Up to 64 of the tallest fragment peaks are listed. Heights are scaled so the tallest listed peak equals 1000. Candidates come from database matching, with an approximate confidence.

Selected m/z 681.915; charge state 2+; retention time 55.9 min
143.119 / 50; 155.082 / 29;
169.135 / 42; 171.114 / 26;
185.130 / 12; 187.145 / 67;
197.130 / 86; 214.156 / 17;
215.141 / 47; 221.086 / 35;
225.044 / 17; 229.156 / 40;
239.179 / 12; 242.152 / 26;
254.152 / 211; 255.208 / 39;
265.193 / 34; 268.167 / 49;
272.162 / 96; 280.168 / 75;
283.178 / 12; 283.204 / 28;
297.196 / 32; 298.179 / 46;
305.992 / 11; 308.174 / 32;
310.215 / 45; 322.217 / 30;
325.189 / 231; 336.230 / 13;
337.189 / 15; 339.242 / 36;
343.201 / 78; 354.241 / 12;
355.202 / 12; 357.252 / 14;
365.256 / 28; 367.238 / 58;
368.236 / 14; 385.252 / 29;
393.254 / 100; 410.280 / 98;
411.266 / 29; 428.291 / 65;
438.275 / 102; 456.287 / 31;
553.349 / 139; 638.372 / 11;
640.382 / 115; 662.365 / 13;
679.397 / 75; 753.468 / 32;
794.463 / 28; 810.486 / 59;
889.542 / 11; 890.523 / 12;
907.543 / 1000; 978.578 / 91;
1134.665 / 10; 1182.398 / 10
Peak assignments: 229.156 -> y2 +PL, 553.349 -> y5 +PAR, 640.382 -> y6 +S, 753.468 -> y7 +L, 171.114 -> b2 +GL, 272.162 -> b3 +T, 385.252 -> b4 +L, 456.287 -> b5 +A, 810.486 -> b9, 907.543 -> b10 +P, 978.578 -> b11 +A, 1134.665 -> b12 +R, 368.236 -> y3-NH3, 889.542 -> y9-H2O, 890.523 -> y9-NH3, 254.152 -> b3-H2O, 367.238 -> b4-H2O, 438.275 -> b5-H2O, 143.119 -> a2, 357.252 -> a4, 428.291 -> a5, 155.082 -> internal-PG, 185.130 -> internal-LA, 187.145 -> internal-LT-CO, 197.130 -> internal-LT-H2O, 215.141 -> internal-LT, 268.167 -> internal-PGL, 280.168 -> internal-LSP-H2O, 298.179 -> internal-LSP, 355.202 -> internal-PGLS
Assignment: GLTLAPGLSPARPL (99%)
Elemental formula: C62H107N17O17 | Calculated monoisotopic mass: 1361.8031 Da | Share of listed intensity explained: 69% | Cleavages seen: 10 of 13 | Order not fixed by the main ion series: G1-L2, P6-G7, P13-L14

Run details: The analysed material came from Homo sapiens. Fragmentation was carried out by HCD.